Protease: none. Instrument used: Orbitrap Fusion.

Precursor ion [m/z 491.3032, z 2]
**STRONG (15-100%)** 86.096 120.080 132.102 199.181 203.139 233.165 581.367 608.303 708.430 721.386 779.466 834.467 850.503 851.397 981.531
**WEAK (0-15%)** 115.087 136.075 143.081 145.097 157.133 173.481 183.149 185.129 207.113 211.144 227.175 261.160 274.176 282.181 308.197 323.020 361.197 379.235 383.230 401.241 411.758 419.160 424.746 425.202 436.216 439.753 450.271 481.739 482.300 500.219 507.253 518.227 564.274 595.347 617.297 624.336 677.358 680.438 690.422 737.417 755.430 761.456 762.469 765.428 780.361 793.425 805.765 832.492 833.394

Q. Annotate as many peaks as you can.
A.
mz,ion
132.10,y1 +L
203.14,y2 +A
274.18,y3 +A
581.37,y6 +PPL
755.43,y8 +SS
227.18,b2 +LL
401.24,b4 +SS
595.35,b6 +PP
708.43,b7 +L
779.47,b8 +A
850.50,b9 +A
185.13,y2-H2O
737.42,y8-H2O
383.23,b4-H2O
690.42,b7-H2O
761.46,b8-H2O
832.49,b9-H2O
199.18,a2
680.44,a7
482.30,p-H2O^2
115.09,AA-CO internal
143.08,AA internal
183.15,PL-CO internal
211.14,PL internal
282.18,PLA internal
308.20,PPL internal
379.24,PPLA internal
450.27,PPLAA internal
86.10,imm(L/I)

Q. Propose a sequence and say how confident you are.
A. LLSSPPLAAL
Match confidence: near certain, 99%

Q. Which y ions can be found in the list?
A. y1, y2, y3, y6 and y8.

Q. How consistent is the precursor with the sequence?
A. The deviation from the calculated m/z of 491.3026 is +1.2 ppm.

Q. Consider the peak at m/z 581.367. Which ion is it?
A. m/z 581.367 corresponds to y6, i.e. the last 6 residues (PPLAAL), charge 1+.

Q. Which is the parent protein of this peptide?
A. Homeobox protein Nkx-6.1 (NKX6-1, P78426), residues 16 to 25.